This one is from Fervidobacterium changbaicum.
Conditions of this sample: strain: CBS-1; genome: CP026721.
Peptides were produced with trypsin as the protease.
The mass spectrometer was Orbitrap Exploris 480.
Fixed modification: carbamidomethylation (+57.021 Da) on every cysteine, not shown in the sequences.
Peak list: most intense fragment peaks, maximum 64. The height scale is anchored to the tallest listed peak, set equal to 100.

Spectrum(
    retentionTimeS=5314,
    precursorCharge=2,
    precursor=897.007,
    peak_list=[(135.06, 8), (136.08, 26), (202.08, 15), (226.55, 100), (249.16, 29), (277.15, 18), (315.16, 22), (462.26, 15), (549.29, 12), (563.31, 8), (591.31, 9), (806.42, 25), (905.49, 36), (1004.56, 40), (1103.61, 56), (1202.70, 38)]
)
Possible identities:
* YLSNLVVVVGTVSSVEK (99%)
PTMs: none
Explained intensity: 75%
Backbone bonds with an ion: 8 of 16
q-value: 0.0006
Protein match: Nucleotide-binding protein (CBS1_07560, A0ABX5QSW8)
Assigned peaks:
- imm. Y, 136.08
- internal SN, 202.08
- a2, 249.16
- b2, 277.15
- internal LSN, 315.16
- y4, 462.26
- y5, 549.29
- b5, 591.31
- y8, 806.42
- y9, 905.49
- y10, 1004.56
- y11, 1103.61
- y12, 1202.70